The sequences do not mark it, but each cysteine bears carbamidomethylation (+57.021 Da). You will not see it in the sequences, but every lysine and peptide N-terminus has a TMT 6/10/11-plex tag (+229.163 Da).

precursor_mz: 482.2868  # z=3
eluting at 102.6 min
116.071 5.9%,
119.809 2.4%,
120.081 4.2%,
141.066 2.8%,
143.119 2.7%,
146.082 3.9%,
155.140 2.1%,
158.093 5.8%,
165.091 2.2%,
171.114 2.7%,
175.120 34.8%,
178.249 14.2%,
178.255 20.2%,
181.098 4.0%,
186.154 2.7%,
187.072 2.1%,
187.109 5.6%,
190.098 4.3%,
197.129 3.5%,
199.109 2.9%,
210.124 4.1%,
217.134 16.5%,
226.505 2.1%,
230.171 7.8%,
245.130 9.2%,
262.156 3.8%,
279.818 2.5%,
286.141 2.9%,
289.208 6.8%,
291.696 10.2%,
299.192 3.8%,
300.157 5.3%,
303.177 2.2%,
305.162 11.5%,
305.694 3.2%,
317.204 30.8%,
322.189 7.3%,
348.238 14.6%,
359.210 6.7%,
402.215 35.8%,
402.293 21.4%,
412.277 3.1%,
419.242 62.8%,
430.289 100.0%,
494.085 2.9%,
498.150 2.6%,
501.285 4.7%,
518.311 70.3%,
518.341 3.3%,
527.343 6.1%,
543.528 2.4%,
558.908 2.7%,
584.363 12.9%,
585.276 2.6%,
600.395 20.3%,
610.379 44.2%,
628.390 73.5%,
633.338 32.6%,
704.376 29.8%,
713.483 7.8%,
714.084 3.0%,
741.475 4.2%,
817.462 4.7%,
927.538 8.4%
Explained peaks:
  120.081 F immonium
  158.093 y1-NH3
  171.114 int(PT-CO)
  175.120 y1
  181.098 int(PT-H2O)
  187.072 int(AD)
  197.129 int(VP)
  199.109 int(PT)
  210.124 y3²⁺
  217.134 int(PF-CO)
  230.171 intact tag
  245.130 int(PF)
  286.141 int(ADV)
  289.208 a1
  300.157 int(IAD)
  305.162 y2-NH3
  317.204 b1
  322.189 y2
  402.215 y3-NH3
  402.293 a2
  412.277 b2-H2O
  419.242 y3
  430.289 b2
  501.285 y4-NH3
  518.311 y4
  527.343 b3
  600.395 a4
  610.379 b4-H2O
  628.390 b4
  633.338 y5
  704.376 y6
  713.483 a5
  741.475 b5
  817.462 y7
  927.538 b7
Rank 1: SLPTIADVPFR
Conf.: 99%
Modifications: only the fixed ones
Elemental formula: C64[13C]4H110N15[15N]O18
Error: +6.7 ppm
Matched intensity: 82%
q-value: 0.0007
Source protein: 4Fe-4S ferredoxin-type domain-containing protein (Dhaf_3083, B8G045)
Location: 447-457
Taxon: Desulfitobacterium hafniense
Order not shown by the fragments: none

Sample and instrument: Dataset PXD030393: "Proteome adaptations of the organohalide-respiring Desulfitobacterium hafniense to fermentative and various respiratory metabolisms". Sample species: Desulfitobacterium hafniense DCB-2. Enzyme: trypsin. Instrument = Orbitrap Fusion Lumos; fragmentation = HCD.